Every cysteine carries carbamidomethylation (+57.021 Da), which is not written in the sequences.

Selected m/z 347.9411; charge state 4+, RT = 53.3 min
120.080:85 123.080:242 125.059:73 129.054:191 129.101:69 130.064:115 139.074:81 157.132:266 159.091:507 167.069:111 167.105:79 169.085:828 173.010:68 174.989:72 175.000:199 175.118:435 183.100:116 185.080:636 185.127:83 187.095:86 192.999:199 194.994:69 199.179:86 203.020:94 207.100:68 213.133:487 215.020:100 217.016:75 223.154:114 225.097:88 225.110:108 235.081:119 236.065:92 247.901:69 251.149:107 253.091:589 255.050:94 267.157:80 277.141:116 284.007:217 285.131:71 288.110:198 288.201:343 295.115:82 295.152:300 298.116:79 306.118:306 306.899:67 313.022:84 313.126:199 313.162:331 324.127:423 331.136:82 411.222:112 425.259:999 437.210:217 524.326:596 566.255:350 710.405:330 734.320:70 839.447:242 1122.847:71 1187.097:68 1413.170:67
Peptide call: LDHALEWVHLR (0.99)
Modified residues: none; Formula: C64H97N19O16; Calculated mass: 1387.7361 Da; Matched intensity: 36%; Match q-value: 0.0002; From protein: Lysophospholipase NTE1 (NTE1, Q04958); Residues: 955-965; Taxon: Saccharomyces cerevisiae; Precursor neutral mass: 1387.735 Da
Identified fragments: 159.09 -> imm. W; 175.12 -> y(1); 213.13 -> y(3)²⁺; 288.20 -> y(2); 324.13 -> int. DHA; 411.22 -> y(6)-H2O²⁺; 425.26 -> y(3); 437.21 -> b(4); 524.33 -> y(4); 710.41 -> y(5); 839.45 -> y(6)

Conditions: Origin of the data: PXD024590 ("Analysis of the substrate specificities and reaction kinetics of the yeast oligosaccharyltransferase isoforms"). The sample analysed here came from Saccharomyces cerevisiae. The study compares the two isoforms of the yeast oligosaccharyltransferase complex, containing either Ost3p or Ost6p, purified from engineered strains that express only one isoform. Mass spectrometry of the purified complexes measured glycosylation site occupancy (after EndoH treatment) and site-specific glycan profiles on the complex glycoproteins Stt3p, Wbp1p and Ost1p. Kinetic assays with synthetic peptides and lipid-linked oligosaccharides were done separately by UPLC. Recorded for this sample: strain: BY4742 derivative; material: purified oligosaccharyltransferase complex; genotype: OST3 complex only (ost6 deletion, OST3 overexpression, OST4-1D4 tag); extract: tryptic peptides, EndoH deglycosylated. Enzymatic digestion was performed using trypsin. Fragmentation by HCD; spectra measured on Q Exactive.